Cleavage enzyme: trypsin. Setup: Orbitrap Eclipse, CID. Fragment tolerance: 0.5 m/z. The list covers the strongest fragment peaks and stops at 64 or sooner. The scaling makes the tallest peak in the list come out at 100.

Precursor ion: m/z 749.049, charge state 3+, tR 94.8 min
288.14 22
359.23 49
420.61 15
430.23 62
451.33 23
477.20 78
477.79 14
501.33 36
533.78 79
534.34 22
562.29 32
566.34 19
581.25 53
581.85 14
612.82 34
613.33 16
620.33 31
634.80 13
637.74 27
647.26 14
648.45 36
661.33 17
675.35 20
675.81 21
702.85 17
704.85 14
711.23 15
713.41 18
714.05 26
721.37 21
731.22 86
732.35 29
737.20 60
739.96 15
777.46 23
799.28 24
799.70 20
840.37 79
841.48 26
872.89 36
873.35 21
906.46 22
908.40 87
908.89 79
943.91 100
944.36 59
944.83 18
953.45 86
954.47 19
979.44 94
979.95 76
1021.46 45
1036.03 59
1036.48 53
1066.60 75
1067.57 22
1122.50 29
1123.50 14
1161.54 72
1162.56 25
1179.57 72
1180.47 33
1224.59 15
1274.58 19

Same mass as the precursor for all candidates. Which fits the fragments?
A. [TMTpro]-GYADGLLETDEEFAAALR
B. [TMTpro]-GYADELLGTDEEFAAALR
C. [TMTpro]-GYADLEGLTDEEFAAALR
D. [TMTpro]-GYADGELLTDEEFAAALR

Answer: B, [TMTpro]-GYADELLGTDEEFAAALR.

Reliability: high
Peak assignments:
* 288.14 = y2
* 359.23 = y3
* 430.23 = y4
* 501.33 = y5
* 612.82 = b9^2
* 647.26 = y12^2
* 648.45 = y6
* 661.33 = b10-H2O^2
* 711.23 = b4
* 777.46 = y7
* 799.28 = b12^2
* 840.37 = b5
* 841.48 = b5 isotope
* 872.89 = b13^2
* 906.46 = y8
* 908.40 = b14^2
* 943.91 = b15^2
* 953.45 = b6
* 954.47 = b6 isotope
* 979.44 = b16^2
* 1021.46 = y9
* 1036.03 = b17^2
* 1066.60 = b7
* 1067.57 = b7 isotope
* 1122.50 = y10
* 1179.57 = y11
* 1180.47 = y11 isotope
* 1224.59 = b9
* 1274.58 = y12-H2O